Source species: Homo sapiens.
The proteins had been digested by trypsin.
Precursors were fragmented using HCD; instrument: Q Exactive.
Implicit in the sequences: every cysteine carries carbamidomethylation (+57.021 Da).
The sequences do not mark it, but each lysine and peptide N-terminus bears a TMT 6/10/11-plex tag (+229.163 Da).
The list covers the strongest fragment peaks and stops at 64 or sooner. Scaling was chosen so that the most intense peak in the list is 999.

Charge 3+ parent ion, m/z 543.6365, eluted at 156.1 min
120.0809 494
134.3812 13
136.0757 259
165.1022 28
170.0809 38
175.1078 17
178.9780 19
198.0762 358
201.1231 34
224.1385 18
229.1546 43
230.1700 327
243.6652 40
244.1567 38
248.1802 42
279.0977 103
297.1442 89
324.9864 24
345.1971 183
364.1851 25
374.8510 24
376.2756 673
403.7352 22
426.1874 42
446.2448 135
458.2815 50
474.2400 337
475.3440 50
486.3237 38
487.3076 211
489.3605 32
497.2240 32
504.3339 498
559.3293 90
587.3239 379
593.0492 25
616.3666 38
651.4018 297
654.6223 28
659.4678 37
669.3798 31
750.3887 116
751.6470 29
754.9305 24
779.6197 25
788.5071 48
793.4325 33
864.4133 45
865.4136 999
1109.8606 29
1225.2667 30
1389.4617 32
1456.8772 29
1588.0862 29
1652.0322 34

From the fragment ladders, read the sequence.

The precursor at m/z 543.6365, charge 3+, has a neutral mass of 1627.888 Da.

y series | from C-terminus | start H2O + H+ (19.018):
y1 376.2756: +357.2578 = K(+229.16)
y2 504.3339: +128.0583 = Q
y3 651.4018: +147.0679 = F
MH+ exceeds the last y ion by 977.49, corresponding to an unread stretch

b ions, from the N-terminus, starting at a proton (1.007):
b1 345.1971: +344.1898 = D with the terminal +229.16
b2 474.2400: +129.0429 = a gap consistent with E
b3 587.3239: +113.0839 = L/I
b4 750.3887: +163.0648 = Y
b5 865.4136: +115.0249 = D

From b 865.4136, y 651.4018 and the neutral mass: 113.09 = L/I

What the steps support is D{129.0429}LYDLFQK; they leave the rest open. L = Leu or Ile.

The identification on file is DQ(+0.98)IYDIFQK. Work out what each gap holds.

Q(+0.98) accounts for the 129.0429 gap (calc. 129.043).
Its calculated mass is 1627.886 Da, and the precursor gives 1627.888.

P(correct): 0.99
Fragment matches:
| m/z | ion |
|---|---|
| 120.0809 | imm. F |
| 136.0757 | imm. Y |
| 230.1700 | intact tag |
| 244.1567 | y2-NH3++ |
| 279.0977 | internal-YD |
| 345.1971 | b1 |
| 376.2756 | y1 |
| 446.2448 | a2 |
| 474.2400 | b2 |
| 486.3237 | y2-H2O |
| 487.3076 | y2-NH3 |
| 504.3339 | y2 |
| 559.3293 | a3 |
| 587.3239 | b3 |
| 651.4018 | y3 |
| 750.3887 | b4 |
| 865.4136 | b5 |